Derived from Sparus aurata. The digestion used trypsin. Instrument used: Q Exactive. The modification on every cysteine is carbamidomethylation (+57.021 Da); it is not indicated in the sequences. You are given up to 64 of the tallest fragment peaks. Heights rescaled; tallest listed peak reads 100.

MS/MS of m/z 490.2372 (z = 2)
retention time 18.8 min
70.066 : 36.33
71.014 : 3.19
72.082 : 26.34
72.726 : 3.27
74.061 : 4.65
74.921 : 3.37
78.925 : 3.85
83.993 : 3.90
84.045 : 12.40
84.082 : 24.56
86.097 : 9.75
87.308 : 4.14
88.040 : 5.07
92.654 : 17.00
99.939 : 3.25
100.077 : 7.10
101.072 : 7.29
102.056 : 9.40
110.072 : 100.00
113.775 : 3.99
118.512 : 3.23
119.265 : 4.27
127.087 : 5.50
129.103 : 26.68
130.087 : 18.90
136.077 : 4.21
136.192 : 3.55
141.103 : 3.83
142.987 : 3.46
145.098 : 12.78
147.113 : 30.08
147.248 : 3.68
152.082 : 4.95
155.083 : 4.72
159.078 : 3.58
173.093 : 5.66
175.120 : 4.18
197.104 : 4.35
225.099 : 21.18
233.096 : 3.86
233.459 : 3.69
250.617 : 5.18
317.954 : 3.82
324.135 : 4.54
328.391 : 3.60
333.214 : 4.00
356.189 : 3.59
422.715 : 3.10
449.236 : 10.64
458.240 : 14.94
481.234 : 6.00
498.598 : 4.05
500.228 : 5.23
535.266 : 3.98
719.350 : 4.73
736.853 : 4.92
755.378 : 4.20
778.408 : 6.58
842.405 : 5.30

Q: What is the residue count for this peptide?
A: 8 residues in total.

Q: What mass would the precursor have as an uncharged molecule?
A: (m/z − 1.00728) × 2 = 978.460 Da.

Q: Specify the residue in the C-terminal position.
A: Lysine (K).

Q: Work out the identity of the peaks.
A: y1 = 147.113 | y3 = 333.214 | y6 = 755.378 | y7 = 842.405 | b2 = 225.099 | b4 = 500.228 | b4^2+ = 250.617 | b5^2+ = 324.135 | y1-H2O = 129.103 | y1-NH3 = 130.087 | y7-CH4SO = 778.408 | a2 = 197.104 | p-CH4SO^2+ = 458.240 | p-H2O^2+ = 481.234 | imm(V) = 72.082 | imm(Q-NH3) = 84.045 | imm(K-NH3) = 84.082 | imm(Q) = 101.072 | imm(H) = 110.072

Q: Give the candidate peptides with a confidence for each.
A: HSFQM(ox)SVK (0.95)

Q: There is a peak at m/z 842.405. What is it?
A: The signal at m/z 842.405 corresponds to y7, namely the last 7 residues (SFQMSVK), charge 1+.

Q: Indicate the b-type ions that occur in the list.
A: b2, b4 and b5.

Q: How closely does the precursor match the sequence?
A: Referenced to the computed m/z of 490.2369, the error is +0.6 ppm.

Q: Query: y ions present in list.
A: y1, y3, y6 and y7.